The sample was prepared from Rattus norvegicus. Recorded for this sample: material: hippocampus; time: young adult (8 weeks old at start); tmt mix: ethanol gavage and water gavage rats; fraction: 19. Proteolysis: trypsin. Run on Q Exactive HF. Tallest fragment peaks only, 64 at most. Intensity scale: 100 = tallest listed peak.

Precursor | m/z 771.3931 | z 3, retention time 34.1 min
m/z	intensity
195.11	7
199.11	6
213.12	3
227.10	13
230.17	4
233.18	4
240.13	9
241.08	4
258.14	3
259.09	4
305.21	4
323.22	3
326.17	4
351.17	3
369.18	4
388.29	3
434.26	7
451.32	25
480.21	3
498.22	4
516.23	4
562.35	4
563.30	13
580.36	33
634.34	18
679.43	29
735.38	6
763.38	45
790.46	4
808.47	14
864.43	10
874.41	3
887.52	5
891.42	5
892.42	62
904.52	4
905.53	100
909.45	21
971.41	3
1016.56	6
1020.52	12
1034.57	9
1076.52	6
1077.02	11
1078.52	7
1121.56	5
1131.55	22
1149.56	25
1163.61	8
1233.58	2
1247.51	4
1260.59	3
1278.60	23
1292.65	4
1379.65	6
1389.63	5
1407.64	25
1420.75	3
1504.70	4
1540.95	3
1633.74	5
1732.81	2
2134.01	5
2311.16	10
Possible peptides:
* EEAEEK(+304.21)EEEPEVEK(+304.21) (prob. 99%)
Chemical formula: C86[13C]14H160N18[15N]4O39 | Calculated mass: 2311.1564 Da | Share of listed intensity explained: 58% | Cleavages seen: 9 of 13 | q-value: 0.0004 | Source protein: Neurofilament medium polypeptide (Nefm, P12839) | Position in protein: 489-502 | Organism: Rattus norvegicus
Peak identities: 905.53 -> y5, 580.36 -> y2, 679.43 -> y3, 1149.56 -> b7, 1407.64 -> b9, 451.32 -> y1, 1278.60 -> b8, 1131.55 -> b7-H2O, 808.47 -> y4, 227.10 -> EP internal, 1020.52 -> b6, 1034.57 -> y6, 1163.61 -> y7, 1379.65 -> a9, 1016.56 -> y6-H2O, 199.11 -> EP-CO internal, 1389.63 -> b9-H2O, 1633.74 -> b11, 887.52 -> y5-H2O, 1121.56 -> a7, 305.21 -> intact tag, 1292.65 -> y8, 1504.70 -> b10, 259.09 -> b2, 562.35 -> y2-H2O, 326.17 -> PEV internal, 790.46 -> y4-H2O, 241.08 -> b2-H2O, 1260.59 -> b8-H2O, 1732.81 -> b12